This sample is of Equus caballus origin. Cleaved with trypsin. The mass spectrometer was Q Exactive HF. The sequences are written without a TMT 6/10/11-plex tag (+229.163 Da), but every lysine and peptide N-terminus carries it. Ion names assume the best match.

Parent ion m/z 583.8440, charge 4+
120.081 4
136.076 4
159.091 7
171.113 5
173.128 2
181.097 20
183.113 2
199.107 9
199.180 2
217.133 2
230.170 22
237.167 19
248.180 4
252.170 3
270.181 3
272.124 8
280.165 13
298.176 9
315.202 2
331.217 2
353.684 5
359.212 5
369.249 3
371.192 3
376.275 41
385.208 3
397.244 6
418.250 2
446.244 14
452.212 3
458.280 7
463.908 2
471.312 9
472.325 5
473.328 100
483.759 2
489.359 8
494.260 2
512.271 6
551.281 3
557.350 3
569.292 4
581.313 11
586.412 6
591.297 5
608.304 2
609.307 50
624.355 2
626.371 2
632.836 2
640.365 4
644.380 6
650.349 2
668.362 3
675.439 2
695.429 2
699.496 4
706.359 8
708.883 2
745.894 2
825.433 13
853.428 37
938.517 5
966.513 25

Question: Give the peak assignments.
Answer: y1 +K 376.28; y2 +P 473.33; y2++ 237.17; y3 +L 586.41; y4 +L 699.50; b1 +E 359.21; b2 +S 446.24; b3 +Y 609.31; b4 +P 706.36; b5 +F 853.43; b6 +L 966.51; b3-H2O 591.30; a1 331.22; a2 418.25; a3 581.31; a5 825.43; a6 938.52; PT-CO internal 171.11; PT-H2O internal 181.10; PT internal 199.11; GVL internal 270.18; VDG internal 272.12; PTV-H2O internal 280.17; PTV internal 298.18; VVDG internal 371.19; DGVL internal 385.21; PTVV internal 397.24; PTVVD internal 512.27; PTVVDG internal 569.29; immonium F 120.08; immonium Y 136.08; whole tag 230.17

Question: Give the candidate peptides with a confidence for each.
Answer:
#1 ESYPFLPTVVDGVLLPK (high, 99%)

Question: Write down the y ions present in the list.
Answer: y1, y2, y3 and y4.

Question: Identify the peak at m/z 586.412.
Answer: m/z 586.412 represents y3, namely the last 3 residues (LPK), charge 1+.

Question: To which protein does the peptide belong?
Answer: Carboxylic ester hydrolase (LOC100051065, A0A3Q2LAR7), residues 313 to 329.